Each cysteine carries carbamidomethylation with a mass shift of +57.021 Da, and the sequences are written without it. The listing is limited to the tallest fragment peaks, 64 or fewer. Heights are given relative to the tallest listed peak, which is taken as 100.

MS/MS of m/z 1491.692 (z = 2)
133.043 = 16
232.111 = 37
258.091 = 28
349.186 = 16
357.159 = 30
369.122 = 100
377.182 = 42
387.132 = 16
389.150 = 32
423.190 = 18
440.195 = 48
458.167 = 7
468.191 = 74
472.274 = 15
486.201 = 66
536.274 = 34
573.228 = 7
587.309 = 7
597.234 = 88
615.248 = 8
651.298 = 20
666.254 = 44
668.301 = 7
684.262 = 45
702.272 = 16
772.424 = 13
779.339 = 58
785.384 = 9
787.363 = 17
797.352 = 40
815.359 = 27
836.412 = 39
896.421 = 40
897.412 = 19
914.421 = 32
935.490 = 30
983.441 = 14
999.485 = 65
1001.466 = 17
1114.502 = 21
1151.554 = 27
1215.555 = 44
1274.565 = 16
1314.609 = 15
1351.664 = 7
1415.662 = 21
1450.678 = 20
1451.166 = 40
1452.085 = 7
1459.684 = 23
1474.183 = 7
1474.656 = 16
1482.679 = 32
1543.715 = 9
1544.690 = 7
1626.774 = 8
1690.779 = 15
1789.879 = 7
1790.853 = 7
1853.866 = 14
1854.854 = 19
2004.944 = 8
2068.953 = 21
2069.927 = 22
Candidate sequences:
- EPCVESLVSQYFQTVTDYGKDLM[Oxidation]EK (prob. 99%)
Monoisotopic mass: 2981.3674 Da | Matched intensity: 75% | Bond coverage: 19 of 24 | From protein: Apolipoprotein A-II (APOA2, P02652) | Species: Homo sapiens | Observed mass: 2981.369 Da | Residues the ladder does not order: E1-C3, G19-K20, M23-K25
Explained peaks: 133.043 (imm. C(cam)), 258.091 (int PC), 349.186 (int YGK), 357.159 (int PCV), 369.122 (b3-H2O), 377.182 (int FQT), 387.132 (b3), 389.150 (int CVE), 423.190 (y3), 468.191 (b4-H2O), 472.274 (y4-CH4SO), 486.201 (b4), 536.274 (y4), 573.228 (int PCVES), 597.234 (b5-H2O), 615.248 (b5), 651.298 (y5), 684.262 (b6-H2O), 702.272 (b6), 787.363 (a7), 797.352 (b7-H2O), 815.359 (b7), 836.412 (y7), 896.421 (b8-H2O), 914.421 (b8), 983.441 (b9-H2O), 999.485 (y8), 1001.466 (b9), 1114.502 (y9), 1151.554 (y10-CH4SO), 1215.555 (y10), 1274.565 (b11-H2O), 1314.609 (y11), 1351.664 (y12-CH4SO), 1415.662 (y12), 1459.684 (prec-CH4SO++), 1482.679 (prec-H2O++), 1543.715 (y13), 1690.779 (y14), 1853.866 (y15), 1854.854 (y15 isotope), 2004.944 (y17-CH4SO), 2068.953 (y17)

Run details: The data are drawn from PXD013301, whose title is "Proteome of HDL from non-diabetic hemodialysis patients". Sampled organism(s): Homo sapiens. The study characterises the protein composition of HDL particles isolated from plasma of non-diabetic hemodialysis patients and compares it with HDL from healthy potential kidney donors. Label-free quantification identifies HDL proteins that are more or less abundant in hemodialysis patients. Conditions of this sample: material: HDL from plasma; clinical group: healthy control (potential kidney donor). The sample was digested using trypsin. The measurements were made on Q Exactive.